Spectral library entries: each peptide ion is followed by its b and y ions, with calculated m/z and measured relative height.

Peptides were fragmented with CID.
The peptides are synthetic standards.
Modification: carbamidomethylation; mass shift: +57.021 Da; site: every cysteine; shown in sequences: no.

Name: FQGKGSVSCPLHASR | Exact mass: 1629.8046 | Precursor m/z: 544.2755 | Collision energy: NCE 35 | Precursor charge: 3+
|m/z|Relative|annotation|
|-----|-----|-----|
|167.098|0.6|y3(2+)|
|175.119|2.7|y1|
|231.129|0.8|b4(2+)|
|235.627|5.3|y4(2+)|
|262.151|2.7|y2|
|276.134|13.8|b2|
|292.169|1.8|y5(2+)|
|303.156|0.6|b6(2+)|
|333.156|14.6|b3|
|333.188|14.6|y3|
|340.696|16.9|y6(2+)|
|396.206|2.4|b8(2+)|
|420.711|7.9|y7(2+)|
|464.227|9.5|y8(2+)|
|470.247|34.5|y4|
|476.221|4.6|b9(2+)|
|518.272|13.7|b5|
|557.277|5.8|y10(2+)|
|581.290|13.7|b11(2+)|
|583.331|6.6|y5|
|585.788|32.6|y11(2+)|
|605.304|1.1|b6|
|649.819|16.8|b12(2+)|
|649.835|16.8|y12(2+)|
|678.346|100.0|y13(2+)|
|680.384|45.5|y6|
|685.338|17.4|b13(2+)|
|704.373|5.5|b7|
|728.854|5.5|b14(2+)|
|742.375|5.4|y14(2+)|
|791.405|4.7|b8|
|840.414|3.7|y7|
|927.447|5.3|y8|
|951.435|6.7|b9|
|1026.515|1.0|y9|
|1113.547|0.4|y10|
|1161.572|1.8|b11|
|1170.568|1.3|y11|
|1298.631|0.1|b12|
|1298.663|0.1|y12|
|1355.685|0.1|y13|
|1369.668|0.1|b13|

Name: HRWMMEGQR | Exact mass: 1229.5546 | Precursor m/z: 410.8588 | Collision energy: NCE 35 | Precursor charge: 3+
|m/z|Relative|annotation|
|-----|-----|-----|
|147.587|7.6|b2(2+)|
|152.092|0.6|y2(2+)|
|175.119|16.2|y1|
|180.603|1.1|y3(2+)|
|240.627|26.7|b3(2+)|
|245.124|1.3|y4(2+)|
|294.167|19.1|b2|
|303.178|5.9|y2|
|306.147|59.4|b4(2+)|
|310.645|7.2|y5(2+)|
|360.199|90.4|y3|
|371.667|55.9|b5(2+)|
|376.165|6.2|y6(2+)|
|436.189|55.1|b6(2+)|
|464.699|10.8|b7(2+)|
|469.205|3.6|y7(2+)|
|480.247|9.3|b3|
|489.242|100.0|y4|
|528.729|9.2|b8(2+)|
|547.255|69.2|y8(2+)|
|611.287|42.5|b4|
|620.282|45.0|y5|
|742.328|8.6|b5|
|751.323|5.6|y6|
|871.370|1.4|b6|
|928.392|1.5|b7|
|937.402|4.2|y7|
|1056.450|0.1|b8|

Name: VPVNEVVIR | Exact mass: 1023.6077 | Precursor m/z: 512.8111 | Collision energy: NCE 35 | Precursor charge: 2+
|m/z|Relative|annotation|
|-----|-----|-----|
|175.119|1.9|y1|
|197.128|6.8|b2|
|243.674|0.1|y4(2+)|
|288.203|2.7|y2|
|296.197|2.2|b3|
|308.195|0.1|y5(2+)|
|365.216|0.4|y6(2+)|
|387.271|6.1|y3|
|410.240|1.2|b4|
|414.751|1.4|y7(2+)|
|463.277|100.0|y8(2+)|
|486.340|8.2|y4|
|539.282|3.2|b5|
|615.382|6.8|y5|
|638.351|2.1|b6|
|729.425|27.2|y6|
|737.419|1.2|b7|
|828.494|18.1|y7|
|850.503|1.2|b8|
|925.547|4.8|y8|

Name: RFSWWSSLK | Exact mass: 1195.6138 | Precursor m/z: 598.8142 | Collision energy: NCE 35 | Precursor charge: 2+
|m/z|Relative|annotation|
|-----|-----|-----|
|260.197|12.4|y2|
|289.148|0.7|b4(2+)|
|304.177|2.0|b2|
|310.674|0.3|y5(2+)|
|347.229|11.7|y3|
|382.187|16.5|b5(2+)|
|391.209|3.7|b3|
|425.703|1.3|b6(2+)|
|434.261|23.0|y4|
|447.229|0.8|y7(2+)|
|469.219|0.3|b7(2+)|
|525.761|1.9|b8(2+)|
|577.288|24.1|b4|
|620.340|11.8|y5|
|763.367|41.0|b5|
|806.420|4.9|y6|
|850.399|29.2|b6|
|893.452|4.6|y7|
|937.432|68.2|b7|
|1040.520|11.9|y8|
|1050.516|100.0|b8|

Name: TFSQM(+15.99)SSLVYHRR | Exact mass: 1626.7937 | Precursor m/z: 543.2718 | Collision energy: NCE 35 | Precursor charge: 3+
|m/z|Relative|annotation|
|-----|-----|-----|
|175.119|0.5|y1|
|249.123|6.9|b2|
|316.175|0.4|y4(2+)|
|331.220|0.1|y2|
|336.155|0.5|b3|
|365.709|0.4|y5(2+)|
|422.251|0.4|y6(2+)|
|464.214|0.8|b4|
|468.279|0.6|y3|
|509.283|4.8|y8(2+)|
|582.801|4.6|y9(2+)|
|611.249|0.6|b5|
|631.342|0.2|y4|
|646.830|5.9|y10(2+)|
|649.298|0.5|b11(2+)|
|690.346|100.0|y11(2+)|
|727.348|1.2|b12(2+)|
|730.411|0.2|y5|
|763.880|1.4|y12(2+)|
|785.313|0.4|b7|
|843.495|0.1|y6|
|898.398|0.4|b8|
|930.527|0.1|y7|
|997.466|0.1|b9|
|1160.529|0.1|b10|

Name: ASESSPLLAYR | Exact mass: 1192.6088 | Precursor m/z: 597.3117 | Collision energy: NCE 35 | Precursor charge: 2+
|m/z|Relative|annotation|
|-----|-----|-----|
|175.119|1.5|y1|
|288.119|4.5|b3|
|318.197|0.2|y5(2+)|
|338.182|29.0|y2|
|366.724|1.4|y6(2+)|
|375.151|6.6|b4|
|409.219|36.5|y3|
|410.240|5.3|y7(2+)|
|453.756|0.4|y8(2+)|
|462.183|19.7|b5|
|518.277|13.6|y9(2+)|
|522.303|8.0|y4|
|559.236|0.7|b6|
|561.793|5.2|y10(2+)|
|635.388|1.9|y5|
|672.320|3.8|b7|
|732.440|100.0|y6|
|785.404|14.5|b8|
|819.472|23.1|y7|
|856.441|13.9|b9|
|906.504|26.7|y8|
|1019.504|4.0|b10|
|1035.547|5.3|y9|

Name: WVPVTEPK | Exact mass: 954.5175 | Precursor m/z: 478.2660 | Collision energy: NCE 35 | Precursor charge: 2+
|m/z|Relative|annotation|
|-----|-----|-----|
|147.113|0.1|y1|
|244.166|1.8|y2|
|286.155|37.1|b2|
|287.166|5.1|y5(2+)|
|335.692|18.9|y6(2+)|
|373.208|9.9|y3|
|383.208|0.2|b3|
|385.226|0.1|y7(2+)|
|482.276|0.1|b4|
|573.324|0.7|y5|
|583.324|0.4|b5|
|670.377|100.0|y6|
|712.366|0.5|b6|
|769.445|0.3|y7|
|809.419|0.1|b7|

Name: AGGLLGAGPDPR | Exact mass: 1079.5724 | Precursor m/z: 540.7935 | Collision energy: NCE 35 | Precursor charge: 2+
|m/z|Relative|annotation|
|-----|-----|-----|
|175.119|6.8|y1|
|186.087|1.0|b3|
|272.172|55.5|y2|
|299.171|7.2|b4|
|335.169|1.6|y7(2+)|
|387.199|1.0|y3|
|391.711|1.2|y8(2+)|
|412.255|30.1|b5|
|448.253|8.5|y9(2+)|
|469.277|10.2|b6|
|484.251|100.0|y4|
|505.275|7.4|y11(2+)|
|597.336|7.9|b8|
|612.310|6.6|y6|
|669.331|26.0|y7|
|694.388|2.4|b9|
|782.416|10.3|y8|
|809.415|44.8|b10|
|895.500|2.7|y9|
|906.468|3.0|b11|
|952.521|13.3|y10|

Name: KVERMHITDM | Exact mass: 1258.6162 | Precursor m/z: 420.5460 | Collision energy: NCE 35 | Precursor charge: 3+
|m/z|Relative|annotation|
|-----|-----|-----|
|150.058|17.1|y1|
|179.110|0.1|b3(2+)|
|228.171|0.1|b2|
|257.161|0.1|b4(2+)|
|265.085|14.8|y2|
|308.642|0.1|y5(2+)|
|357.213|0.6|b3|
|366.133|5.2|y3|
|391.211|6.6|b6(2+)|
|447.753|24.0|b7(2+)|
|452.212|0.3|y7(2+)|
|479.217|1.1|y4|
|498.276|35.9|b8(2+)|
|513.314|0.6|b4|
|516.734|1.5|y8(2+)|
|555.790|100.0|b9(2+)|
|566.268|7.8|y9(2+)|
|616.276|0.1|y5|
|644.355|0.2|b5|
|747.316|0.1|y6|
|781.414|0.4|b6|
|894.498|0.1|b7|

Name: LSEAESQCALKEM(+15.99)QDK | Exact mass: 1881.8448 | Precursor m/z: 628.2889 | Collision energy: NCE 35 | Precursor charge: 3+
|m/z|Relative|annotation|
|-----|-----|-----|
|201.123|4.6|b2|
|262.140|1.6|y2|
|269.121|0.2|y4(2+)|
|330.166|1.6|b3|
|333.642|0.1|y5(2+)|
|390.198|4.5|y3|
|397.689|2.0|y6(2+)|
|401.203|3.2|b4|
|454.231|0.8|y7(2+)|
|489.750|1.2|y8(2+)|
|530.246|2.4|b5|
|537.234|1.1|y4|
|569.765|4.4|y9(2+)|
|633.794|0.6|y10(2+)|
|666.276|1.7|y5|
|673.816|0.8|b12(2+)|
|677.310|25.9|y11(2+)|
|741.832|18.5|y12(2+)|
|745.336|3.1|b7|
|747.334|23.1|b13(2+)|
|777.350|51.4|y13(2+)|
|794.371|1.4|y6|
|811.363|83.0|b14(2+)|
|841.872|100.0|y14(2+)|
|868.877|1.1|b15(2+)|
|885.388|50.7|y15(2+)|
|905.367|0.8|b8|
|907.455|0.2|y7|
|976.404|0.1|b9|
|978.492|1.1|y8|
|1089.488|0.5|b10|
|1138.523|0.1|y9|

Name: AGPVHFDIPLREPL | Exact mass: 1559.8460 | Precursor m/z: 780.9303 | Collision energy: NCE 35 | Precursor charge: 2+
|m/z|Relative|annotation|
|-----|-----|-----|
|226.119|0.4|b3|
|229.155|1.4|y2|
|325.187|1.6|b4|
|358.197|0.4|y3|
|362.674|0.1|b7(2+)|
|419.216|0.1|b8(2+)|
|419.263|0.1|y7(2+)|
|462.246|14.2|b5|
|514.298|6.5|y4|
|524.285|0.4|b10(2+)|
|550.311|0.4|y9(2+)|
|602.335|5.9|b11(2+)|
|609.314|18.0|b6|
|618.840|31.7|y10(2+)|
|627.382|2.4|y5|
|666.857|28.2|b12(2+)|
|668.375|1.5|y11(2+)|
|715.383|8.3|b13(2+)|
|716.901|9.6|y12(2+)|
|724.341|100.0|b7|
|724.435|100.0|y6|
|745.412|4.1|y13(2+)|
|837.425|78.7|b8|
|837.519|78.7|y7|
|934.478|1.6|b9|
|952.546|32.1|y8|
|1047.562|4.5|b10|
|1099.615|42.0|y9|
|1203.663|3.5|b11|
|1236.674|18.8|y10|
|1332.706|6.3|b12|
|1335.742|2.0|y11|
|1432.795|0.2|y12|
|1489.816|0.1|y13|

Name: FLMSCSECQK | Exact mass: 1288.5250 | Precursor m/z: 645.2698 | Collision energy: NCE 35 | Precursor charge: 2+
|m/z|Relative|annotation|
|-----|-----|-----|
|261.160|34.5|b2|
|275.171|2.4|y2|
|326.142|0.2|y5(2+)|
|392.200|7.4|b3|
|406.157|3.2|y6(2+)|
|435.202|15.2|y3|
|449.673|1.4|y7(2+)|
|479.232|7.8|b4|
|515.194|80.2|y8(2+)|
|564.245|10.6|y4|
|571.736|12.2|y9(2+)|
|639.263|0.5|b5|
|651.277|12.9|y5|
|726.295|2.2|b6|
|811.307|45.8|y6|
|855.338|5.2|b7|
|898.339|96.3|y7|
|1015.368|2.8|b8|
|1029.380|100.0|y8|
|1142.464|1.8|y9|
|1143.427|8.1|b9|

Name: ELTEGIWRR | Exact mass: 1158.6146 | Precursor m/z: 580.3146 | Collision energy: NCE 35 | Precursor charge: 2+
|m/z|Relative|annotation|
|-----|-----|-----|
|175.119|13.9|y1|
|243.134|3.8|b2|
|315.695|1.4|y4(2+)|
|331.220|1.4|y2|
|344.182|100.0|b3|
|344.206|100.0|y5(2+)|
|408.727|8.5|y6(2+)|
|459.251|15.6|y7(2+)|
|473.224|3.5|b4|
|515.793|84.4|y8(2+)|
|517.299|7.7|y3|
|530.246|3.6|b5|
|630.383|2.0|y4|
|643.330|1.1|b6|
|687.405|10.5|y5|
|816.448|1.7|y6|
|829.409|0.7|b7|
|917.495|2.1|y7|
|985.510|20.2|b8|
|1030.579|0.2|y8|